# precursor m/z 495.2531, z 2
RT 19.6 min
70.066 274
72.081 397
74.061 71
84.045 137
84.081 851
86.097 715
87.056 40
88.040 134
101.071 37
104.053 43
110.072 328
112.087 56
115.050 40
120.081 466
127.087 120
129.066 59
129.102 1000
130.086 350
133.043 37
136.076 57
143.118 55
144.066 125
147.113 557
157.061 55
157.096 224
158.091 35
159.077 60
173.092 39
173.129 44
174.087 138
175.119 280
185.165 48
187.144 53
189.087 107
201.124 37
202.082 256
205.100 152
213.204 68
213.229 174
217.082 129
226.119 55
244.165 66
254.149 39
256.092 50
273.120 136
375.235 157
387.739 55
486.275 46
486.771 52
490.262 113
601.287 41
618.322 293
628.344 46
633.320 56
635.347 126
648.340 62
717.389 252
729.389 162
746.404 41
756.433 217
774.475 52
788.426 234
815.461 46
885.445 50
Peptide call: NSAVQDTVR
Chance of being right: 0.99
Modifications: none; Precursor error: -2.1 ppm; Matched intensity: 27%; Bond coverage: 6 of 8; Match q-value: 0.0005; From protein: Peptidase M16 N-terminal domain-containing protein (DPMN_182234, A0A9D4DGR5); Position in protein: 31-39; Taxon: Dreissena polymorpha; Order not fixed by the main ion series: N1-S2, T7-V8
Matched peaks: [(72.081, "Imm-V"), (74.061, "Imm-T"), (84.045, "Imm-Q-17"), (87.056, "a1"), (88.040, "Imm-D"), (101.071, "Imm-Q"), (112.087, "Imm-R-17"), (158.091, "y1-17"), (174.087, "a2"), (175.119, "y1"), (202.082, "b2"), (256.092, "b3-17"), (273.120, "b3"), (375.235, "y3"), (490.262, "y4"), (618.322, "y5"), (717.389, "y6"), (788.426, "y7")]

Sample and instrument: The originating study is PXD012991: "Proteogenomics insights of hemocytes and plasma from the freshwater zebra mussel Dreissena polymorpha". The sample derives from Dreissena polymorpha. Protein cleavage by trypsin. Instrument for these spectra: Q Exactive.